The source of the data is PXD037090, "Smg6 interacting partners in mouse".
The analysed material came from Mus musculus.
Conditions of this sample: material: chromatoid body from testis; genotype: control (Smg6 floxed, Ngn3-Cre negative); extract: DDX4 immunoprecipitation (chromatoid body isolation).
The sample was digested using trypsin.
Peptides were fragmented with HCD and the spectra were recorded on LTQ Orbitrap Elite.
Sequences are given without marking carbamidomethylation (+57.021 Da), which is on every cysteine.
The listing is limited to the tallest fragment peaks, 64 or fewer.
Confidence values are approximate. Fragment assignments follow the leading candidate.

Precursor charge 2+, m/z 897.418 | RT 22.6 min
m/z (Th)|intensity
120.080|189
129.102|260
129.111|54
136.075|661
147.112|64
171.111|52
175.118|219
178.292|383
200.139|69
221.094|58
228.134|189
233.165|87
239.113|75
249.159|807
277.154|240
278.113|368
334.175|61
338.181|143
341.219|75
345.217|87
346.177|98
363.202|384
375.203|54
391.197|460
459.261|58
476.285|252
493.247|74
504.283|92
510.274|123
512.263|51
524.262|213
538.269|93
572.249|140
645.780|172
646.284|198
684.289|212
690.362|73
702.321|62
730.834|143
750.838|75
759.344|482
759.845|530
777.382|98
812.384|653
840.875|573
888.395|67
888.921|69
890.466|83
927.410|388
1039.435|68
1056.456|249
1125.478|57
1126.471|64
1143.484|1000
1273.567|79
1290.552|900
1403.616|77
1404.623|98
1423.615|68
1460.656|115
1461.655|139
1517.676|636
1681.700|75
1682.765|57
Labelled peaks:
y1	175.118
y2	338.181
y3	524.262
y4	684.289
y5	812.384
y6	927.410
y7	1056.456
y8	1143.484
y8^2	572.249
y9	1290.552
y9^2	645.780
y10^2	702.321
y11	1460.656
y11^2	730.834
y12	1517.676
y12^2	759.344
y13^2	840.875
b2	277.154
b3	334.175
b4	391.197
b5	504.283
y7-17	1039.435
y8-18	1125.478
a2	249.159
a4	363.202
a5	476.285
int(GL)	171.111
int(YG)	221.094
int(GGL)	228.134
int(YGG)	278.113
int(GGLF)	375.203
imm(F)	120.080
imm(Y)	136.075
y9^2+i	646.284
y12^2+i	759.845
y11+i	1461.655
Interpretation: IYGGLFSEDKCWYR - secure
Mods: only the fixed ones
Elemental formula: C83H116N20O23S
Backbone bonds with an ion: 13 of 13
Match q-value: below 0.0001
Precursor neutral mass: 1792.821 Da
Order not shown by the fragments: none